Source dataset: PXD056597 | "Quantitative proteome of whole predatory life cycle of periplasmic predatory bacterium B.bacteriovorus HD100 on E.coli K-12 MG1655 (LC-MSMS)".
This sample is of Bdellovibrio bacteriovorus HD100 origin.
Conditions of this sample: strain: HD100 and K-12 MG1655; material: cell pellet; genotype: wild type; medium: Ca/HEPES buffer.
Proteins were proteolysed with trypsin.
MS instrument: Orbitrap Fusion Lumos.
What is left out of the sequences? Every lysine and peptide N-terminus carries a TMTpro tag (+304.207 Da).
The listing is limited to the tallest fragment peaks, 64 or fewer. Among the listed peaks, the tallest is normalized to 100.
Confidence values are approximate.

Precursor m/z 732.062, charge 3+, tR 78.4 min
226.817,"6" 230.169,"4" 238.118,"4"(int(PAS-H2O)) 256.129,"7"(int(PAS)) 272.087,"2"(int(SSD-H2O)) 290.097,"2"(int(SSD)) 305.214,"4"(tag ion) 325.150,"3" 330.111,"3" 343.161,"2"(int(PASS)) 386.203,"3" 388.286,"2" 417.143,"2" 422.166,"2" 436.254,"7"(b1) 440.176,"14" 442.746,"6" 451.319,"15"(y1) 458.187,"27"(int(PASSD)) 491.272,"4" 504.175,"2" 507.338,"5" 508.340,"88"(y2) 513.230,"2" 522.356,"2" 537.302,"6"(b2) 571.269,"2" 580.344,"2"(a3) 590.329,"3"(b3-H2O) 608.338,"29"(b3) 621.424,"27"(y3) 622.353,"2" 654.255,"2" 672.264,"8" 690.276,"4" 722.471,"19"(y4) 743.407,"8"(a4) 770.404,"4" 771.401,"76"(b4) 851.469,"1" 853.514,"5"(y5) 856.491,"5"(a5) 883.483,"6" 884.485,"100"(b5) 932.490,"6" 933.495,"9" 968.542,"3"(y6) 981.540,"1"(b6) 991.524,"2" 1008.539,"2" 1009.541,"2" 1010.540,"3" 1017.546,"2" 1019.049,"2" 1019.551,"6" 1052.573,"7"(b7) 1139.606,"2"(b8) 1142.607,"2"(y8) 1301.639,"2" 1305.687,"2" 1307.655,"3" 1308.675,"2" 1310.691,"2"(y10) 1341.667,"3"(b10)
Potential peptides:
1) MTAYLPASSDMTIGK: 99%
Modifications: only the fixed ones | Molecular formula: C84[13C]14H162N18[15N]4O29S2 | Share of listed intensity explained: 78% | Bonds covered: 14 of 14 | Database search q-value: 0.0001 | Protein match: Adventurous gliding motility protein U (agmU, Q6MMZ1) | Protein positions: 967-981 | Measured neutral mass: 2193.164 Da